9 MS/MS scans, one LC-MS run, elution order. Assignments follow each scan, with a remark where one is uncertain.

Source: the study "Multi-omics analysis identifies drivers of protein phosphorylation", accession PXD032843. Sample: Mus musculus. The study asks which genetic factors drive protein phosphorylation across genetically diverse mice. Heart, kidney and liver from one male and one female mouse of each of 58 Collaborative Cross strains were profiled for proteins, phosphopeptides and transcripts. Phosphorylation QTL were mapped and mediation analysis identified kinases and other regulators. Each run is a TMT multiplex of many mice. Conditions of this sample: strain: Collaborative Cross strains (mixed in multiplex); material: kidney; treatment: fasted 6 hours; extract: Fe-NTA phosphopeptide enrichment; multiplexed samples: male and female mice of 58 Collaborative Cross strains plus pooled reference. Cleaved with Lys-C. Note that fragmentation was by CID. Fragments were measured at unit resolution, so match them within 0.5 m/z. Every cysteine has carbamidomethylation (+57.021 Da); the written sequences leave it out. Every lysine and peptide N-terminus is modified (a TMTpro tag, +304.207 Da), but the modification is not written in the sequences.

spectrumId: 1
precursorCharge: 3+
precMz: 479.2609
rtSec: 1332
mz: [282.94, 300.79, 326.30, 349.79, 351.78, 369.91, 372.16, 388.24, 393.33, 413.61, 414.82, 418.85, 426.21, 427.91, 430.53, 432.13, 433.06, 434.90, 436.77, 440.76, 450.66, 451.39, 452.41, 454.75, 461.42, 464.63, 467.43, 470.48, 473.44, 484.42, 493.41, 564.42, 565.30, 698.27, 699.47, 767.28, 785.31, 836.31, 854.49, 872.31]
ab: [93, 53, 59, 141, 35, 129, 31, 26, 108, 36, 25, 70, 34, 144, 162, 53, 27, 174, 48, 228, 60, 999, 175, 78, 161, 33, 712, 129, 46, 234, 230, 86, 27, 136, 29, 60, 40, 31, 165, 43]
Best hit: S(ph)PESSLK 80%; or S(ph)PESSIK 15%
Marked peaks under the best match:
y_1: 451.39
y_2: 564.42
y_2++: 282.94
y_3++: 326.30
y_4++: 369.91
b_3: 698.27
b_3++: 349.79
b_4: 785.31
b_4++: 393.33
b_5: 872.31
b_5++: 436.77
b_6++: 493.41
b_5-H2O++: 427.91
b_6-H2O++: 484.42
y_1 isotope: 452.41
y_2 isotope: 565.30

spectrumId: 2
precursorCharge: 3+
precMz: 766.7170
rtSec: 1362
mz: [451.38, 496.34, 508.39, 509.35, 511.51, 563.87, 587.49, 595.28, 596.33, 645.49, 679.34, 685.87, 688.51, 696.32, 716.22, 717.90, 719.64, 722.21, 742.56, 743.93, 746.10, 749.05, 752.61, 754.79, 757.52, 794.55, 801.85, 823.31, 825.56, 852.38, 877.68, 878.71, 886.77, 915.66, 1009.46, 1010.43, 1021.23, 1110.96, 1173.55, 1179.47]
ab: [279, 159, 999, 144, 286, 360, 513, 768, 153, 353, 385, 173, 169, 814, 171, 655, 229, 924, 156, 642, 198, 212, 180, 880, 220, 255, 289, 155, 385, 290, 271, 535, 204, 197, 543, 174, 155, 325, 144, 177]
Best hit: QDSSTSVTS(ph)PVETSGK 90%
Marked peaks:
y_1: 451.38
y_2: 508.39
y_3: 595.28
y_4: 696.32
y_5: 825.56
y_7++: 511.51
y_9++: 645.49
b_4: 722.21
b_5: 823.31
b_7: 1009.46
b_12++: 801.85
b_13++: 852.38
y_10-H2O++: 685.87
b_15-H2O++: 915.66
y_2 isotope: 509.35
y_3 isotope: 596.33
b_7 isotope: 1010.43

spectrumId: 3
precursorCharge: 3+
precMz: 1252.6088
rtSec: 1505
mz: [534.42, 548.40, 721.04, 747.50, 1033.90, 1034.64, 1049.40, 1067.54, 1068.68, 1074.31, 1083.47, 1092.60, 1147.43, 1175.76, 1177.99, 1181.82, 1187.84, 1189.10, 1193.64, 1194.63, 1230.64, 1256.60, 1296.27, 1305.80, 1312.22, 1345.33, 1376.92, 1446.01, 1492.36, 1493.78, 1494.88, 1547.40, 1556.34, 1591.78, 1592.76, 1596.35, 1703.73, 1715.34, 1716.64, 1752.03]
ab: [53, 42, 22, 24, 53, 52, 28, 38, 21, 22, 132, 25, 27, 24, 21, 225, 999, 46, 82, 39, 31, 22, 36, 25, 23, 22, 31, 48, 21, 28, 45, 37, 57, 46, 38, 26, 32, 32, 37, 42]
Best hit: QKS(ph)DAEEDGVTGS(ph)QDEEDSKPK 55%; or QKS(ph)DAEEDGVT(ph)GSQDEEDSKPK 30%; or none of these 15%
Marked peaks under the best match:
y_2: 548.40
y_4: 1067.54
y_4++: 534.42
y_7++: 721.04
y_14++: 1083.47
y_20++: 1446.01
b_4: 1147.43
b_8: 1591.78
b_18++: 1345.33
b_8-H3PO4: 1493.78
b_8-H3PO4++: 747.50
y_4 isotope: 1068.68
b_8 isotope: 1592.76

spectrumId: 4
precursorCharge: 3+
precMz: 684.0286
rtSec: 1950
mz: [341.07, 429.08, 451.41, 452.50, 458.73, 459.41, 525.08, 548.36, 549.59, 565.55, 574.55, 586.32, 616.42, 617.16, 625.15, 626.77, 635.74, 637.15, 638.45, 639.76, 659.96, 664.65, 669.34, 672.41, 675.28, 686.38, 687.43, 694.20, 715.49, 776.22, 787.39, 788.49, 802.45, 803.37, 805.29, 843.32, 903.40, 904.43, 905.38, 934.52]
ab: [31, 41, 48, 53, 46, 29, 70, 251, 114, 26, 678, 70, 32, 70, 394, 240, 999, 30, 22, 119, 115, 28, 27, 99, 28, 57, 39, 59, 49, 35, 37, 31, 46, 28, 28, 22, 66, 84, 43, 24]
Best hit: SPSSLSANVTSS(ph)PK 95%
Marked peaks:
y_1: 451.41
y_3: 715.49
y_4: 802.45
y_5: 903.40
b_7: 934.52
b_9++: 574.55
b_10++: 625.15
y_6-H3PO4: 904.43
y_2 or a_3: 548.36
y_4 isotope: 803.37
y_6-H3PO4 isotope: 905.38

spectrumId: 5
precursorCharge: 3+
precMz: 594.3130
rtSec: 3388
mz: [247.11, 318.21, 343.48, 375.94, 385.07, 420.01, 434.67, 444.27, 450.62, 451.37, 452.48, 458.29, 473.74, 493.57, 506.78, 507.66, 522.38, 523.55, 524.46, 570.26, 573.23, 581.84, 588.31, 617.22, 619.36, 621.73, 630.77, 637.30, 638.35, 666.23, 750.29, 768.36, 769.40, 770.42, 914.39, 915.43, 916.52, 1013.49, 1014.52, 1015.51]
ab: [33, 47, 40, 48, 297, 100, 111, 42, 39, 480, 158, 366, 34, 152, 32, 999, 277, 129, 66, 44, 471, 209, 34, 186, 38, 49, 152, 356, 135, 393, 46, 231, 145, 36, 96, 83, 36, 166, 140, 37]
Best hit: TIS(ph)PMVMDAK 85%; or T(ph)ISPMVMDAK 15%
Marked peaks under the best match:
y_1: 451.37
y_2: 522.38
y_3: 637.30
y_4: 768.36
y_5++: 434.67
b_5: 914.39
b_6: 1013.49
b_6++: 507.66
b_7++: 573.23
b_8++: 630.77
b_9++: 666.23
y_3-H2O: 619.36
y_4-H2O: 750.29
b_3-H3PO4: 588.31
b_9-H3PO4++: 617.22
y_1 isotope: 452.48
y_2 isotope: 523.55
y_3 isotope: 638.35
y_4 isotope: 769.40

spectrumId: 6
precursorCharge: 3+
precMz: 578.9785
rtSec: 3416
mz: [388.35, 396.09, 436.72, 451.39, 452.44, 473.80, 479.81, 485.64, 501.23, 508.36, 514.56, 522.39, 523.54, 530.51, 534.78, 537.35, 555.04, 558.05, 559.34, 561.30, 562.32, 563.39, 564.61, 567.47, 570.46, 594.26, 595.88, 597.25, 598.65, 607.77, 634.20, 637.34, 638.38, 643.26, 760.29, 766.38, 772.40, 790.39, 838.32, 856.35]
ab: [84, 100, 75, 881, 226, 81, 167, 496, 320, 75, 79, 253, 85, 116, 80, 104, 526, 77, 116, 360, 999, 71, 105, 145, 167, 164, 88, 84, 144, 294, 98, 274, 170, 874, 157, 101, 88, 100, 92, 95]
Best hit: S(ph)PSSLLEDAK 60%; or SPS(ph)SLLEDAK 20%; or SPSS(ph)LLEDAK 15%
Marked peaks under the best match:
y_1: 451.39
y_2: 522.39
y_3: 637.34
y_4: 766.38
b_5: 856.35
b_6++: 485.64
b_9++: 643.26
b_6-H3PO4++: 436.72
b_7-H3PO4++: 501.23
y_1 isotope: 452.44
y_2 isotope: 523.54

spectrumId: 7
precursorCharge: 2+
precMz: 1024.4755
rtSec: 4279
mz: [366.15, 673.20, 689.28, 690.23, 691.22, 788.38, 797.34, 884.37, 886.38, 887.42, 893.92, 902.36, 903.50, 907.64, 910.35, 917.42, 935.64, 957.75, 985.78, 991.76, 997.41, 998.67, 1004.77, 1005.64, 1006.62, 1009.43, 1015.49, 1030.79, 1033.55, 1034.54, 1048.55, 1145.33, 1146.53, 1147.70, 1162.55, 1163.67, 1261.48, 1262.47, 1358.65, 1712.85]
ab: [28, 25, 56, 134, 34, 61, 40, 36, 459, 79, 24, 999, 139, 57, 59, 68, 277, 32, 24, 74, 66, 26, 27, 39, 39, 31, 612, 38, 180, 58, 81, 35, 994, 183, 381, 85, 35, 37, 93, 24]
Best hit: DS(ph)SLVFLPDPQETES 50%; or DSS(ph)LVFLPDPQETES 45%
Marked peaks under the best match:
y_6: 690.23
y_8: 902.36
y_10: 1162.55
y_11: 1261.48
b_5: 886.38
b_6: 1033.55
b_7: 1146.53
b_9: 1358.65
b_12: 1712.85
y_6-NH3: 673.20
y_8-H2O: 884.37
y_9-H2O: 997.41
b_4-H3PO4: 689.28
b_6-H3PO4: 935.64
b_7-H3PO4: 1048.55
y_6 isotope: 691.22
b_5 isotope: 887.42
y_8 isotope: 903.50
b_6 isotope: 1034.54
b_7 isotope: 1147.70
y_10 isotope: 1163.67

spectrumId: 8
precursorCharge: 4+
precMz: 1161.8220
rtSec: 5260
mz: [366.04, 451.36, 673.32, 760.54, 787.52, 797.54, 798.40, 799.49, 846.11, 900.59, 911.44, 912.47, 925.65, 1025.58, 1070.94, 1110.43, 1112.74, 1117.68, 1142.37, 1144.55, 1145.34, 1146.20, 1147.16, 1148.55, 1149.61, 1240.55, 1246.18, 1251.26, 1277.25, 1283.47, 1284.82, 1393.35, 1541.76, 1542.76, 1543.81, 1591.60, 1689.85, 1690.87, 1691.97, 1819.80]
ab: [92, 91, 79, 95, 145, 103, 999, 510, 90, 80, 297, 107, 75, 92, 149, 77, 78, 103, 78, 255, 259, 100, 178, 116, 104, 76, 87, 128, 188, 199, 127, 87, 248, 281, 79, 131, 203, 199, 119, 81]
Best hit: GPLSQLCDTNEAVEETQEPPES(ph)PPLSASNASLLPSYK 35%; or GPLSQLCDTNEAVEETQEPPESPPLSASNAS(ph)LLPSYK 10%; or GPLSQLCDTNEAVEET(ph)QEPPESPPLSASNASLLPSYK 5%; or none of these 50%
Marked peaks under the best match:
y_1: 451.36
y_4: 798.40
y_5: 911.44
y_12: 1541.76
b_5: 787.52
b_6: 900.59
b_11++: 760.54
b_13: 1689.85
y_18-H2O++: 1112.74
b_18-H2O++: 1144.55
y_4 isotope: 799.49
y_5 isotope: 912.47
b_13 isotope: 1690.87

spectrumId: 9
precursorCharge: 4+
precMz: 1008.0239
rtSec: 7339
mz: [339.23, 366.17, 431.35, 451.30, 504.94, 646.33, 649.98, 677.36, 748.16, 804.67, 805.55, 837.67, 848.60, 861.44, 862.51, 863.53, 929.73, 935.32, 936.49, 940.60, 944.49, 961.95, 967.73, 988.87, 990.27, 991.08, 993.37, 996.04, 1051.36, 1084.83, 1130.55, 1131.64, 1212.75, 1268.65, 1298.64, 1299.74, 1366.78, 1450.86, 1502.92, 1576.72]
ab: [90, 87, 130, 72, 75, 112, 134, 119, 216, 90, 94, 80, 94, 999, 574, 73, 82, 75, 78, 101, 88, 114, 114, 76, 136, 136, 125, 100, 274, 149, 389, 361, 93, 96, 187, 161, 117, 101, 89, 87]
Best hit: ILDPNSGEPAPVLSS(ph)PTPTDLSTFLSFPSPEK 40%; or ILDPNSGEPAPVLSSPTPTDLSTFLS(ph)FPSPEK 10%; or ILDPNSGEPAPVLSSPT(ph)PTDLSTFLSFPSPEK 10%; or ILDPNSGEPAPVLSSPTPTDLS(ph)TFLSFPSPEK 10%; or none of these 30%
Marked peaks under the best match:
y_1: 451.30
y_3: 677.36
y_3++: 339.23
y_5: 861.44
y_5++: 431.35
y_6++: 504.94
y_17++: 1084.83
b_3: 646.33
b_6: 944.49
b_8: 1130.55
b_10: 1298.64
b_10++: 649.98
y_5 isotope: 862.51
b_10 isotope: 1299.74